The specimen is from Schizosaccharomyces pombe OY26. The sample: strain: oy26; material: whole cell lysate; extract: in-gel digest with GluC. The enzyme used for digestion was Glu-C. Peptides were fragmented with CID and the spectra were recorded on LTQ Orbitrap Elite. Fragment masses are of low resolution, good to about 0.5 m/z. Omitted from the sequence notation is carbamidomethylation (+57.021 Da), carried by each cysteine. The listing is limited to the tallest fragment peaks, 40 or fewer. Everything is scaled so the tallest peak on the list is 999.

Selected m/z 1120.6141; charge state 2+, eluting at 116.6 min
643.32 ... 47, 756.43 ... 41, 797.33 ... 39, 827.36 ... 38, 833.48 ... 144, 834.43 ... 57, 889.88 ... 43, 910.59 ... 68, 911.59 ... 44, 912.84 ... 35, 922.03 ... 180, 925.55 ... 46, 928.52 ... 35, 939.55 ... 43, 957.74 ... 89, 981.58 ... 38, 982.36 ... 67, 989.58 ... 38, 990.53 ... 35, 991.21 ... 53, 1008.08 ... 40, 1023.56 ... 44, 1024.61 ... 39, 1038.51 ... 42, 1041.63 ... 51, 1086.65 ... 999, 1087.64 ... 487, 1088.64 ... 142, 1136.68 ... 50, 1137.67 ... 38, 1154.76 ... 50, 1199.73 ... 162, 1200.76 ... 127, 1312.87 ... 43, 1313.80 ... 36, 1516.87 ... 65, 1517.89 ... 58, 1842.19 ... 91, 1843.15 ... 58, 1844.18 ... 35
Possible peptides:
1. IITAPLDGM[+15.9949]ILPGVTRDSILE | high
Formula: C99H170N24O32S
Calculated monoisotopic mass: 2239.2134 Da
Mass error: +0.1 ppm
Bond coverage: 7 of 20
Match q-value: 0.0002
Protein match: Branched-chain-amino-acid aminotransferase, mitochondrial (eca39, O14370)
Protein positions: 310-330
Species: Schizosaccharomyces pombe
Precursor neutral mass: 2239.214 Da
Residues the ladder does not order: I1-A4, P5-D7, G8-M9, G13-V14, T15-E21
Annotated peaks:
833.48 → y7
834.43 → y7 isotope
910.59 → b9-H2O
911.59 → b9-H2O isotope
928.52 → b9
989.58 → y9
1023.56 → b10-H2O
1041.63 → b10
1086.65 → y10
1087.64 → y10 isotope
1136.68 → b11-H2O
1137.67 → b11-H2O isotope
1154.76 → b11
1199.73 → y11
1200.76 → y11 isotope
1312.87 → y12
1313.80 → y12 isotope
1516.87 → y14
1517.89 → y14 isotope
1842.19 → y17
1843.15 → y17 isotope